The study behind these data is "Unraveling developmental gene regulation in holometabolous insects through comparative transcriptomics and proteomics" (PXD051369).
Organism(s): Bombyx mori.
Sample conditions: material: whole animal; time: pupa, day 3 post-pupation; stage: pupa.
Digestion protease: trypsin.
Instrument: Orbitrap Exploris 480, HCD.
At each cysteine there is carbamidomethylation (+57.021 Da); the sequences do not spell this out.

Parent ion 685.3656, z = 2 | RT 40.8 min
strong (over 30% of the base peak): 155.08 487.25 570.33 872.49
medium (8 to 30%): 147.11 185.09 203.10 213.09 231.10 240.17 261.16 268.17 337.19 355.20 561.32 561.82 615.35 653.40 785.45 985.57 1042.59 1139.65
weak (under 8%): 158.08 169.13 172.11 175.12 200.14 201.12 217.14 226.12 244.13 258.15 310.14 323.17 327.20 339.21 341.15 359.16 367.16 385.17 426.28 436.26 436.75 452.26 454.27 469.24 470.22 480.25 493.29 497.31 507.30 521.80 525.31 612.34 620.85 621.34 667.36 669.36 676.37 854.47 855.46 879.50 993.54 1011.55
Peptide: ETPGLSVAKPENK [90%]
PTMs: none
Precursor error: -6.0 ppm
Intensity explained: 83%
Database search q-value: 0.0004
Species: Bombyx mori
Measured neutral mass: 1368.717 Da
Peak assignments:
ion	m/z
y1	147.11
internal PG	155.08
internal AK	200.14
internal LS	201.12
a2	203.10
b2-H2O	213.09
b2	231.10
y2-NH3	244.13
internal GLS	258.15
y2	261.16
internal PGL	268.17
b3-H2O	310.14
internal KPE-H2O	337.19
internal PEN	341.15
internal KPE	355.20
b4-H2O	367.16
b4	385.17
y8(2+)	436.75
internal PGLSV	454.27
y4-H2O	469.24
y4-NH3	470.22
b5-H2O	480.25
y4	487.25
y9(2+)	493.29
y10(2+)	521.80
internal PGLSVA	525.31
y11-H2O(2+)	561.32
y11-NH3(2+)	561.82
y11(2+)	570.33
y12-NH3(2+)	612.34
y5	615.35
y12(2+)	620.85
y6-NH3	669.36
parent-H2O(2+)	676.37
y7	785.45
y8-H2O	854.47
y8-NH3	855.46
y8	872.49
y9	985.57
y10	1042.59
y11	1139.65